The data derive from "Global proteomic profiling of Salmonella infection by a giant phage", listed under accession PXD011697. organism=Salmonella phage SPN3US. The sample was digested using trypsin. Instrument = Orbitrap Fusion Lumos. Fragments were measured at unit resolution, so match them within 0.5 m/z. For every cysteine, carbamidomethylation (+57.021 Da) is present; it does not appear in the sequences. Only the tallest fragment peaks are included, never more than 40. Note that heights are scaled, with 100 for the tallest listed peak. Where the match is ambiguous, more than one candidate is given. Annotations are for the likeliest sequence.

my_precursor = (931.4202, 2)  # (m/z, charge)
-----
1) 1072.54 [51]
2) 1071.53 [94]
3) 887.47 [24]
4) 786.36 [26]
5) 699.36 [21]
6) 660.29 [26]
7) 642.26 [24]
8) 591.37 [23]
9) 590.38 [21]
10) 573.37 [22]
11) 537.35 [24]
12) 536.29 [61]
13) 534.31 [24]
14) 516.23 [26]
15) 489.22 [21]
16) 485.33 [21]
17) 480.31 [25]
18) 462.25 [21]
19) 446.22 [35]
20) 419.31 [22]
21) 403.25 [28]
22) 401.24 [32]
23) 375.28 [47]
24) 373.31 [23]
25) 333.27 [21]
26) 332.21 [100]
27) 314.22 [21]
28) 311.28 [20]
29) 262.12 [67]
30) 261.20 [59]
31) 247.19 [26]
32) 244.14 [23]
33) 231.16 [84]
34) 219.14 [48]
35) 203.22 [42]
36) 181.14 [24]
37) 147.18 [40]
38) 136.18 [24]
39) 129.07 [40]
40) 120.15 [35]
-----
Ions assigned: y1 +K (147.18); y2 +N (261.20); y5 +GFA (536.29); y6 +Y (699.36); y7 +S (786.36); y8 +T (887.47); y10 +PS (1071.53); b2 +[Delta:H(2)C(2)]-FG (231.16); b4 +TS (419.31); b6 +NG (590.38); y1-H2O (129.07); y2-NH3 (244.14); y4-NH3 (462.25); b4-H2O (401.24); b5-NH3 (516.23); b6-NH3 (573.37); b7-NH3 (660.29); a2 (203.22); b3-H2O or y3-H2O (314.22); y3 or b3 (332.21); immonium F (120.15); immonium Y (136.18); y5+i (537.35); y10+i (1072.54)
Top hit: [Delta:H(2)C(2)]-FGTSNGSNPSTSYGFANK
Estimated probability: 70%
Alternative assignments: something unlisted (30%)
Neutral mass: 1860.826 Da